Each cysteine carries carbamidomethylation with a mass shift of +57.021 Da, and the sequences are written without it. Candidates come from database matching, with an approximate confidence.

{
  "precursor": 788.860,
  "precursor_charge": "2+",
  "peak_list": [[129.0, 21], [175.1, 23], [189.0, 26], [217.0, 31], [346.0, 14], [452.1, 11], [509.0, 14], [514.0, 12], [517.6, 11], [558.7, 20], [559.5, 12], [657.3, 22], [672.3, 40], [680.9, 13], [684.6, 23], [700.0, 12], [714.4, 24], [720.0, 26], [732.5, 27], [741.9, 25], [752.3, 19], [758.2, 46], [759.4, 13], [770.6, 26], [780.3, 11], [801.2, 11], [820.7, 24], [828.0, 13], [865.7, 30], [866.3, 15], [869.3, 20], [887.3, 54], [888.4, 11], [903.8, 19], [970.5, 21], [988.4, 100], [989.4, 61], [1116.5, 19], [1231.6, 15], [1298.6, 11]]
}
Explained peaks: y1+ +R at 175.1, y5+ at 657.3, y6+ +T at 758.2, y7+ +E at 887.3, y8+ +T at 988.4, y9+ +K at 1116.5, y9++ at 558.7, y10+ +D at 1231.6, y11++ +E at 680.9, b2+ +SE at 217.0, b3+ +E at 346.0, y7-H2O+ at 869.3, y8-H2O+ at 970.5, b6-H2O+ at 672.3, b7-H2O+ at 801.2, a2+ at 189.0, y6+ isotope at 759.4, y7+ isotope at 888.4, y8+ isotope at 989.4
Peptide call: SEEDKTETTFAYR (99%)
Modifications: none
Calculated mass: 1575.7053 Da
Cleavages seen: 8 of 12
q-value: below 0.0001
Protein match: Carbohydrate-selective porin OprB (Tery_4465, Q10WC2)
Organism: Trichodesmium erythraeum

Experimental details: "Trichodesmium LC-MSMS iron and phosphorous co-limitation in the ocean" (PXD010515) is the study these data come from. This one is from Trichodesmium erythraeum IMS101. The sample: strain: IMS101. Proteins were proteolysed with trypsin. For these measurements the instrument was Orbitrap Fusion. MS2 resolution: low (0.5 m/z tolerance).